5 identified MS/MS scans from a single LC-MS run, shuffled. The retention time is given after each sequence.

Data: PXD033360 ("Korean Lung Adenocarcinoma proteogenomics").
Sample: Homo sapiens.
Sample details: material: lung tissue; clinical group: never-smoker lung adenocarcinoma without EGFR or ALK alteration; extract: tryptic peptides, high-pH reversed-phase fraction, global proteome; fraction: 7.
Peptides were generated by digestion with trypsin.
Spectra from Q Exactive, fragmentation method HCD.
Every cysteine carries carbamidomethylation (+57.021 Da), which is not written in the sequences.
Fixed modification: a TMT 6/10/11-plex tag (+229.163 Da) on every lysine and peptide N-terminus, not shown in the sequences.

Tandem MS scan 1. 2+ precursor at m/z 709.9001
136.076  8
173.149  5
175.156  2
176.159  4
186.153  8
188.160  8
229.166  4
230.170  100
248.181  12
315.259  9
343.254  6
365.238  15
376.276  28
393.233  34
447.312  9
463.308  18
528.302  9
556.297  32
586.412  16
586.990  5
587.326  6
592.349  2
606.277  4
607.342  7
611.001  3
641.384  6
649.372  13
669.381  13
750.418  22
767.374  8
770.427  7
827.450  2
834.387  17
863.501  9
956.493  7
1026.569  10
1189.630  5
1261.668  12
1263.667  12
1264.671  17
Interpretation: YYITGESK
How sure: 99%
Fragment annotation: imm. Y = 136.076; tag ion = 230.170; a1 = 365.238; y1 = 376.276; b1 = 393.233; y2 = 463.308; a2 = 528.302; b2 = 556.297; y3 = 592.349; a3 = 641.384; y4 = 649.372; b3 = 669.381; y5 = 750.418; b4 = 770.427; b5 = 827.450; y6 = 863.501; b6 = 956.493; y7 = 1026.569
tR = 123.8 min

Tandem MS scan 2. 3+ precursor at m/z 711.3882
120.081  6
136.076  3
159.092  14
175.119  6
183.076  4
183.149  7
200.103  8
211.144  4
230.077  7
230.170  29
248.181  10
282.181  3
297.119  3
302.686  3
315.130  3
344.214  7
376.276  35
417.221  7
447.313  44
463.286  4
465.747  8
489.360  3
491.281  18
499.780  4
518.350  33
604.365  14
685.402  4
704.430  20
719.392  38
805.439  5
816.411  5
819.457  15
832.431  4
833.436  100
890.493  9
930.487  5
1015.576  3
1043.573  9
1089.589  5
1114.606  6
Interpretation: NFIN[Deamidated]NPLAQADWAAK
How sure: 98%
Fragment annotation: imm. F = 120.081; imm. W = 159.092; PL-CO internal = 183.149; AQ internal = 200.103; PL internal = 211.144; N[Deamidated]N internal = 230.077; tag ion = 230.170; PLA internal = 282.181; QAD internal = 315.130; b1 = 344.214; y1 = 376.276; y2 = 447.313; a2 = 463.286; b2 = 491.281; y3 = 518.350; b3 = 604.365; y4 = 704.430; b4 = 719.392; a5 = 805.439; b5-NH3 = 816.411; y5 = 819.457; b5 = 833.436; y6 = 890.493; b6 = 930.487; a7 = 1015.576; b7 = 1043.573; y8 = 1089.589; b8 = 1114.606
tR = 167.0 min

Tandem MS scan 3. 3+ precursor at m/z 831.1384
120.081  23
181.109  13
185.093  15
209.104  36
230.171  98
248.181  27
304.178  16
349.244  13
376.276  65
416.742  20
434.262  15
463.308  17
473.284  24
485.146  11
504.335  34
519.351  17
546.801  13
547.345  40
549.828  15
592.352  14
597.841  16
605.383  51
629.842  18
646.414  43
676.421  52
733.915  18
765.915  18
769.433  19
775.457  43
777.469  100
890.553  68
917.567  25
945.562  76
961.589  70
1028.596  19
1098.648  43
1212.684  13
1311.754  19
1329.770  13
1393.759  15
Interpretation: FGIVEGLM[Oxidation]TTVHAITATQK
How sure: 99%
Fragment annotation: imm. F = 120.081; HA-CO internal = 181.109; HA internal = 209.104; tag ion = 230.171; a1 = 349.244; y1 = 376.276; b2 = 434.262; y2 = 504.335; a3 = 519.351; b3 = 547.345; y8++ = 549.828; y3 = 605.383; b4 = 646.414; y4 = 676.421; b12++ = 765.915; b5 = 775.457; y5 = 777.469; y6 = 890.553; a7 = 917.567; b7 = 945.562; y7 = 961.589; b8-CH4SO = 1028.596; y8 = 1098.648; b11-CH4SO = 1329.770; b11 = 1393.759
tR = 169.2 min

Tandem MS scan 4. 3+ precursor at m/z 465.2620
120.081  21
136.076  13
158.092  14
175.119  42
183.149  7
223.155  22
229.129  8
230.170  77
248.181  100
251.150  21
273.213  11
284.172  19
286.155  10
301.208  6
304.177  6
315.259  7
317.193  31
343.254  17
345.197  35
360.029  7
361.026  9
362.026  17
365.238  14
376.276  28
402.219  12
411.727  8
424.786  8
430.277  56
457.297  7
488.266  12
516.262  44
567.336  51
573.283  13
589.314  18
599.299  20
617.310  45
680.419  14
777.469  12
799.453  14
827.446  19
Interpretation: N[Deamidated]GNTPLHIAAR
How sure: 99%
Fragment annotation: y1-NH3 = 158.092; y1 = 175.119; LH-CO internal = 223.155; y2-NH3 = 229.129; tag ion = 230.170; LH internal = 251.150; y5++ = 284.172; y3 = 317.193; b1 = 345.197; b2 = 402.219; y4 = 430.277; a3 = 488.266; b3 = 516.262; y5 = 567.336; a4 = 589.314; b4-H2O = 599.299; b4 = 617.310; y6 = 680.419; y7 = 777.469; a6 = 799.453; b6 = 827.446
tR = 102.7 min

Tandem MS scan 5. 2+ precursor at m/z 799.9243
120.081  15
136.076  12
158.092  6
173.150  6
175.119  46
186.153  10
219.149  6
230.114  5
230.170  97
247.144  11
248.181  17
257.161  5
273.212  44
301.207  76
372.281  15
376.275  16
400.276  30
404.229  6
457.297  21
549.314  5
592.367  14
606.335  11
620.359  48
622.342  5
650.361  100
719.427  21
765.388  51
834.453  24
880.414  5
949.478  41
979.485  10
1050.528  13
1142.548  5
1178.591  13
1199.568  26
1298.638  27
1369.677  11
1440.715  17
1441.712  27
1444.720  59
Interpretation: AVGYVDDTQFVR
How sure: 99%
Fragment annotation: imm. F = 120.081; imm. Y = 136.076; y1-NH3 = 158.092; y1 = 175.119; FV-CO internal = 219.149; TQ internal = 230.114; tag ion = 230.170; FV internal = 247.144; y2-NH3 = 257.161; a1 = 273.212; b1 = 301.207; a2 = 372.281; b2 = 400.276; y3-NH3 = 404.229; b3 = 457.297; y4 = 549.314; a4 = 592.367; b4 = 620.359; y5 = 650.361; b5 = 719.427; y6 = 765.388; b6 = 834.453; y7 = 880.414; b7 = 949.478; y8 = 979.485; b8 = 1050.528; y9 = 1142.548; b9 = 1178.591; y10 = 1199.568; y11 = 1298.638
tR = 140.1 min